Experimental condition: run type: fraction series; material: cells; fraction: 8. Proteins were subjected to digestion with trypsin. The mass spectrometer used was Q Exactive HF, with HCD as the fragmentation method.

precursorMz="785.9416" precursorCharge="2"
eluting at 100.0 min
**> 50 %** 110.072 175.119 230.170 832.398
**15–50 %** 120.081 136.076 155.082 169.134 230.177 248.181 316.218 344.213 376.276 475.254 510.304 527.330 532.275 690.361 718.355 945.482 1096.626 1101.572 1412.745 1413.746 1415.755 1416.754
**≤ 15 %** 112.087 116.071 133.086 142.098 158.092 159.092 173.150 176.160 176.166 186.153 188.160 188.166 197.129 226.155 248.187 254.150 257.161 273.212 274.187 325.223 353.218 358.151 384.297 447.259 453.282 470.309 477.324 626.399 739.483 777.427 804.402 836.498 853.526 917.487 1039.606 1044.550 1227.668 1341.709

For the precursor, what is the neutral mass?
It is 1569.869 Da, since (m/z − 1.00728) × 2 gives that value.

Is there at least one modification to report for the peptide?
Yes, record a TMT 6/10/11-plex tag on the N-terminus.

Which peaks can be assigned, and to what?
y1 +R = 175.119, y2 +V = 274.187, y4 +PV = 470.309, y5 +G = 527.330, y6 +V = 626.399, y7 +L = 739.483, y8 +N = 853.526, y9 +W = 1039.606, y10 +G = 1096.626, y11 +M = 1227.668, b1 +[+229.1629]-N = 344.213, b2 +M = 475.254, b3 +G = 532.275, b4 +W = 718.355, b5 +N = 832.398, b6 +L = 945.482, b7 +V = 1044.550, b8 +G = 1101.572, y1-NH3 = 158.092, y2-NH3 = 257.161, y4-NH3 = 453.282, y5-NH3 = 510.304, y8-NH3 = 836.498, a1 = 316.218, a2 = 447.259, a4 = 690.361, a5 = 804.402, a6 = 917.487, prec-NH3++ = 777.427, internal GP = 155.082, internal PV-CO = 169.134, internal PV = 197.129, internal VGP = 254.150, internal VGPV = 353.218, internal GWN = 358.151, Imm-R-NH3 = 112.087, Imm-W = 159.092, intact tag = 230.170

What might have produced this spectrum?
[+229.1629]-NMGWNLVGPVVR, probability 0.99

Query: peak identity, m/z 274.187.
Peak m/z 274.187 -> y2: the last 2 residues (VR), charge 1+.

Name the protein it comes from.
Glomulin (GLMN, Q92990), residues 60 to 71.

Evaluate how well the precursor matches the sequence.
By calculation the m/z is 785.9399, which means an error of +2.2 ppm.

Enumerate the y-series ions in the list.
y1, y2, y4, y5, y6, y7, y8, y9, y10 and y11.